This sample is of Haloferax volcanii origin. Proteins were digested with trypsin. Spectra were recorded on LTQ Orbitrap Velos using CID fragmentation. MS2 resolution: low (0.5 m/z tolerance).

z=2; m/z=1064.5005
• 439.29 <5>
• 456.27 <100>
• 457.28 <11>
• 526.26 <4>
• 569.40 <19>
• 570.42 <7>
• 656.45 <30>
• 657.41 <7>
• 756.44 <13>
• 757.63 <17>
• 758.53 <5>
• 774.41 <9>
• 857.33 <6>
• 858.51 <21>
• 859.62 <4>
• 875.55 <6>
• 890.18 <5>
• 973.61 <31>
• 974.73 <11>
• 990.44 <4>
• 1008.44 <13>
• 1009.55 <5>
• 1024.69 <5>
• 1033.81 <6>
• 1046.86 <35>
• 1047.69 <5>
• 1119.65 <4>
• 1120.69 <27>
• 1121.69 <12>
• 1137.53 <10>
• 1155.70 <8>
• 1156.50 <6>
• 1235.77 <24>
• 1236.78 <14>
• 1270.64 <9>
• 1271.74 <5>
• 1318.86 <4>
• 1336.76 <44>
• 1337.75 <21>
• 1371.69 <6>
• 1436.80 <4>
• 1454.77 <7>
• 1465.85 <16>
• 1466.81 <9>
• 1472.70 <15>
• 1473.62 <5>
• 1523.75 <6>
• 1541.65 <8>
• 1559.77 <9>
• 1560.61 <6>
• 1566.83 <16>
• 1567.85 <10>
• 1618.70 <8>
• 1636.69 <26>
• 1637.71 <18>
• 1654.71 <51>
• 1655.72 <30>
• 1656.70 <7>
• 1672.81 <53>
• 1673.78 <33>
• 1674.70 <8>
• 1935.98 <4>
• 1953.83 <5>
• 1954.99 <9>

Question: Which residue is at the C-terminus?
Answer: Arginine, symbol R.

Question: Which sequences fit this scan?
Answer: TTETETETDFDTTSLPAIR, secure

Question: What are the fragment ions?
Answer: 456.27 -> y4 | 569.40 -> y5 | 656.45 -> y6 | 757.63 -> y7 | 858.51 -> y8 | 973.61 -> y9 | 1120.69 -> y10 | 1235.77 -> y11 | 1336.76 -> y12 | 1465.85 -> y13 | 1566.83 -> y14 | 1008.44 -> b9 | 1155.70 -> b10 | 1270.64 -> b11 | 1371.69 -> b12 | 1472.70 -> b13 | 1559.77 -> b14 | 1672.81 -> b15 | 1953.83 -> b18 | 439.29 -> y4-NH3 | 1318.86 -> y12-H2O | 890.18 -> y16-H2O(2+) | 774.41 -> b7-H2O | 875.55 -> b8-H2O | 990.44 -> b9-H2O | 1137.53 -> b10-H2O | 1454.77 -> b13-H2O | 1541.65 -> b14-H2O | 1654.71 -> b15-H2O | 1935.98 -> b18-H2O | 457.28 -> y4 13C | 570.42 -> y5 13C | 657.41 -> y6 13C | 758.53 -> y7 13C | 859.62 -> y8 13C | 974.73 -> y9 13C | 1009.55 -> b9 13C | 1121.69 -> y10 13C | 1236.78 -> y11 13C | 1271.74 -> b11 13C | 1337.75 -> y12 13C | 1466.81 -> y13 13C | 1473.62 -> b13 13C | 1560.61 -> b14 13C | 1567.85 -> y14 13C | 1655.72 -> b15-H2O 13C | 1673.78 -> b15 13C

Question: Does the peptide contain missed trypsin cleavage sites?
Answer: No site was missed.

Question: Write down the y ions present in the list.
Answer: y4, y5, y6, y7, y8, y9, y10, y11, y12, y13 and y14.

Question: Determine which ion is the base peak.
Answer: m/z 456.27 = y4; the last 4 residues (PAIR), charge 1+.

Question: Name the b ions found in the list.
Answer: b9, b10, b11, b12, b13, b14, b15 and b18.